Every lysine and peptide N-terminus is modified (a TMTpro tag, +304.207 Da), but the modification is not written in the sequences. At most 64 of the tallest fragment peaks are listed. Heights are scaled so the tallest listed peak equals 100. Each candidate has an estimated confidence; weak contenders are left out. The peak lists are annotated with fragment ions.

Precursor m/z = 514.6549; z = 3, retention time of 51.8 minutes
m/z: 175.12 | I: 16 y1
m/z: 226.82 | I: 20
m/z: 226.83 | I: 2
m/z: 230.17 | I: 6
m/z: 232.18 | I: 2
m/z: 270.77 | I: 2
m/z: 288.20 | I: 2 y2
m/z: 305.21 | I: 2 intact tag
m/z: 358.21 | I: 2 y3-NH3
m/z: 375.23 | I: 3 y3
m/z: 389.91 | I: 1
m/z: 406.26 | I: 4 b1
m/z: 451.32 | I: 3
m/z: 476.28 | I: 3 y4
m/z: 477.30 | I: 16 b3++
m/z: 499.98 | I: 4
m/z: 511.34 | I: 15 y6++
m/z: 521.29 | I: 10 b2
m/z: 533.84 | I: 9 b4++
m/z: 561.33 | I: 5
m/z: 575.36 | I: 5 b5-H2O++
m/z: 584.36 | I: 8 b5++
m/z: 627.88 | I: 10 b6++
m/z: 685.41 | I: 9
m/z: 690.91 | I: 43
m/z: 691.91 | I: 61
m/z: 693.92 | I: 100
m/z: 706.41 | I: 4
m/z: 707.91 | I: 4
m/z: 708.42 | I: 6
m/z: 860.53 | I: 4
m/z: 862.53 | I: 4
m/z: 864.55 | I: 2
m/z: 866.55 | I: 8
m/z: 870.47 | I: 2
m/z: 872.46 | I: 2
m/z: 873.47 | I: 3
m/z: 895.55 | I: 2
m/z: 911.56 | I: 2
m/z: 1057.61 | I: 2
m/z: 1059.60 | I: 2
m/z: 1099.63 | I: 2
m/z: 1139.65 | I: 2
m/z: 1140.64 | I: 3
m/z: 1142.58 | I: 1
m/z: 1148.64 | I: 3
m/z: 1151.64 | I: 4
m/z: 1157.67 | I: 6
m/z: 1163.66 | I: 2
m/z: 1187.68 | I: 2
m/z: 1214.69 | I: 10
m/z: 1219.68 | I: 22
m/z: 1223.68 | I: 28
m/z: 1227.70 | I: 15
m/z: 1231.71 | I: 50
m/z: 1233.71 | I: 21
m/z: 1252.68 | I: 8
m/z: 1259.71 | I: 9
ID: TDKLTSLR
Reliability: almost certain, 99%
Molecular formula: C55[13C]14H122N14[15N]4O20 | Share of listed intensity explained: 18% | Cleavages seen: 7 of 7 | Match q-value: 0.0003 | Residues the ladder does not order: none

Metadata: Protease: trypsin. Spectra were acquired on Orbitrap Fusion Lumos.